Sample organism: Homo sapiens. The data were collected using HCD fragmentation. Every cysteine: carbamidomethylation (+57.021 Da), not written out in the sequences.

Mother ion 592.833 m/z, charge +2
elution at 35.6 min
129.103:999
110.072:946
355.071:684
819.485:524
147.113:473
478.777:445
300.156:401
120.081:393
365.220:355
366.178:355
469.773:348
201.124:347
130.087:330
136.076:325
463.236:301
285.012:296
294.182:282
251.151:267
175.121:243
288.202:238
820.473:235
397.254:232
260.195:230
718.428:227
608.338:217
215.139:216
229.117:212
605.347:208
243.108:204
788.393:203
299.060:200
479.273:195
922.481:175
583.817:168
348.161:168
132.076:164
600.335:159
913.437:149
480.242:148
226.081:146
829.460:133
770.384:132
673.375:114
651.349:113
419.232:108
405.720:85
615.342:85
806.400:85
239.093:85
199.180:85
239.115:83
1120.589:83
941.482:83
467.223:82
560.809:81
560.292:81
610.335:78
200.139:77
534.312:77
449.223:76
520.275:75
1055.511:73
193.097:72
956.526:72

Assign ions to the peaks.
147.113 = y1 +K, 260.195 = y2 +L, 397.254 = y3 +H, 534.312 = y4 +H, 605.347 = y5 +A, 718.428 = y6 +L, 819.485 = y7 +T, 956.526 = y8 +H, 478.777 = y8 2+, 229.117 = b2 +DI, 366.178 = b3 +H, 467.223 = b4 +T, 651.349 = b6 +LA, 788.393 = b7 +H, 463.236 = b8 2+ +H, 129.103 = y1-H2O, 130.087 = y1-NH3, 469.773 = y8-H2O 2+, 348.161 = b3-H2O, 449.223 = b4-H2O, 770.384 = b7-H2O, 201.124 = a2, 583.817 = precursor-H2O 2+, 215.139 = TL internal, 239.115 = HT internal, 251.151 = IH internal, 110.072 = imm H

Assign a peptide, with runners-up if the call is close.
DIHTLAHHLK
Probability: 99%